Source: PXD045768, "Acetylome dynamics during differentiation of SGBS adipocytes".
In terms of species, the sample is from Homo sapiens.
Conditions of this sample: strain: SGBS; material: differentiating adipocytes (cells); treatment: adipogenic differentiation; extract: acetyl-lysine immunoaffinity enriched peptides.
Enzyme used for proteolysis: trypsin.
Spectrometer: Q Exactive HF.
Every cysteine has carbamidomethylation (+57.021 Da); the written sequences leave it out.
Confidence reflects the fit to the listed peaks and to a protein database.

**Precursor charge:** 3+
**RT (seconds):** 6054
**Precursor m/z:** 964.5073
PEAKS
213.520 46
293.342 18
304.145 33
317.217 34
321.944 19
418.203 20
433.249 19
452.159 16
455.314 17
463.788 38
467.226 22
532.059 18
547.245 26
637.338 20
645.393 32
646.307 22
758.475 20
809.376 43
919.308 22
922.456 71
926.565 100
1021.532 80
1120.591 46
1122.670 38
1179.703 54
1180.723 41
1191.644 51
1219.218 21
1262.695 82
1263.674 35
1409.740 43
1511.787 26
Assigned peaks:
317.217 y2 +K(+42.01)K
645.393 y6
758.475 y7 +I
926.565 y9 +PA
463.788 y9^2
1122.670 y11 +PV
1179.703 y12 +G
433.249 b4
467.226 internal VGYF
Proposed sequence: IVGYFVSGCDPSIM(+15.99)GIGPVPAISGALK(+42.01)K (fair, 70%); or IVGYFVSGCDPSIM(+15.99)GIGPVPAISGALKK(+42.01) (speculative, 20%)
The site of the modification is ambiguous.
Protein match: 3-ketoacyl-CoA thiolase, mitochondrial (ACAA2, P42765) | Taxon: Homo sapiens | Neutral mass: 2890.500 Da
Likely co-fragmented peptide: GSTTATFAAVVLYVENER (2+, m/z 964.49): y3 418.203, y4 547.245, y6 809.376, y7 922.456, y8 1021.532, y9 1120.591, y12 1409.740